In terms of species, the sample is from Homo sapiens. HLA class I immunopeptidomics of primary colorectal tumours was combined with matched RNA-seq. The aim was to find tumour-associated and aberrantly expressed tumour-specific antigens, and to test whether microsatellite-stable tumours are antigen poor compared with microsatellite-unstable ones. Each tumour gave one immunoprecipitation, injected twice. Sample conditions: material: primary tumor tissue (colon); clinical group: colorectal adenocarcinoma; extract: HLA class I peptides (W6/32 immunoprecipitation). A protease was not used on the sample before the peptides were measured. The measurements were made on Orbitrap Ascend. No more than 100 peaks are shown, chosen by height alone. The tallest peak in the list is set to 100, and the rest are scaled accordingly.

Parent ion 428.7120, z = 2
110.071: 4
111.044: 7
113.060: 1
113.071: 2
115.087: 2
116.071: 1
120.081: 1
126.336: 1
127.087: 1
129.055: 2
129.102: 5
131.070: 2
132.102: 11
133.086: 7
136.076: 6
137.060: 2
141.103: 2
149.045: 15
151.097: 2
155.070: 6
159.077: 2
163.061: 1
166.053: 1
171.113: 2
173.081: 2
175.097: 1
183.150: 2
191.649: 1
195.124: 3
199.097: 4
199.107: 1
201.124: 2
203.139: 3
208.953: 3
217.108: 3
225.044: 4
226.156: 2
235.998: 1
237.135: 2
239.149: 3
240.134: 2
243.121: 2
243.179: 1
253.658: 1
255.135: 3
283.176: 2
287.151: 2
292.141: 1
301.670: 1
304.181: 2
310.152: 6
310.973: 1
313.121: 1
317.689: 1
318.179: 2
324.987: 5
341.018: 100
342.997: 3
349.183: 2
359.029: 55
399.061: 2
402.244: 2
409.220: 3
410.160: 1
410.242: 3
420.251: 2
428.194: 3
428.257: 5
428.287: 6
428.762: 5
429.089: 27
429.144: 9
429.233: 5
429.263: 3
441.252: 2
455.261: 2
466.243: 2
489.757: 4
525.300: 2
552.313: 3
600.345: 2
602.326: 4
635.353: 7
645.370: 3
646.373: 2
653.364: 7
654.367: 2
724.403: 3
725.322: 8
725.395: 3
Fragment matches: 132.102 y1, 310.152 b3, 409.220 b4, 466.243 b5, 725.322 b8, 292.141 b3-H2O, 110.071 H immonium
Top hit: TAHVGSGDL - fairly confident, 85% or other - doubtful, 15%
Modified residues: none; Molecular formula: C35H57N11O14; Calculated monoisotopic mass: 855.4086 Da; Error: +0.9 ppm; Share of listed intensity explained: 8%; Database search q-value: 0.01; Protein: CDC42 small effector protein 2 (CDC42SE2, Q9NRR3)